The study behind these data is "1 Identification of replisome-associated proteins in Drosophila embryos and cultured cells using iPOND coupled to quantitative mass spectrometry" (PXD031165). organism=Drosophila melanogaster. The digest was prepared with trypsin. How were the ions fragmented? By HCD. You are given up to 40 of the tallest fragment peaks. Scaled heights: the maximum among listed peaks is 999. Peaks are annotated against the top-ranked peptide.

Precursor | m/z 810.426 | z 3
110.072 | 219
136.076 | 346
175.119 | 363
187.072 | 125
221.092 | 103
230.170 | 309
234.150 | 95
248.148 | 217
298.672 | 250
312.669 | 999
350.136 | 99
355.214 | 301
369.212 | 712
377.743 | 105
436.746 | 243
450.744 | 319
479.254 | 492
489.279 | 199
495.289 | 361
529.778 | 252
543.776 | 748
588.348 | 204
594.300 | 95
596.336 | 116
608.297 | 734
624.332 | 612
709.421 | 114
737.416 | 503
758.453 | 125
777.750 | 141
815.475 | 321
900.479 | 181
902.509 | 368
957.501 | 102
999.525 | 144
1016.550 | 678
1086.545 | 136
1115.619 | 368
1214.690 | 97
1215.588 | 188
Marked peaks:
- 175.119: y1 +R
- 489.279: y5
- 588.348: y6 +V
- 758.453: y8 +GI
- 815.475: y9 +G
- 902.509: y10 +S
- 1016.550: y11 +N
- 1115.619: y12 +V
- 1214.690: y13 +V
- 495.289: b3 +[+229.1629]-AGH
- 248.148: b3^2
- 624.332: b4 +E
- 312.669: b4^2
- 737.416: b5 +L
- 369.212: b5^2
- 900.479: b6 +Y
- 450.744: b6^2
- 957.501: b7 +G
- 479.254: b7^2
- 1086.545: b8 +E
- 543.776: b8^2
- 1215.588: b9 +E
- 608.297: b9^2
- 999.525: y11-17
- 596.336: a4
- 709.421: a5
- 187.072: internal-GE
- 221.092: internal-YG
- 350.136: internal-YGE
- 110.072: imm H
- 136.076: imm Y
- 230.170: tag ion
Peptide matches:
* [+229.1629]-AGHELYGEEVVNSGGIVTGVGR - 99%
Monoisotopic mass: 2428.2549 Da; Intensity explained: 88%; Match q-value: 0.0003; Protein match: Probable methylcrotonoyl-CoA carboxylase beta chain, mitochondrial (Mccc2, Q9V9A7); Species: Drosophila melanogaster; Observed mass: 2428.256 Da; Peptide ends: one end was not made by the enzyme; Order not fixed by the main ion series: A1-H3, G15-I16, T18-G21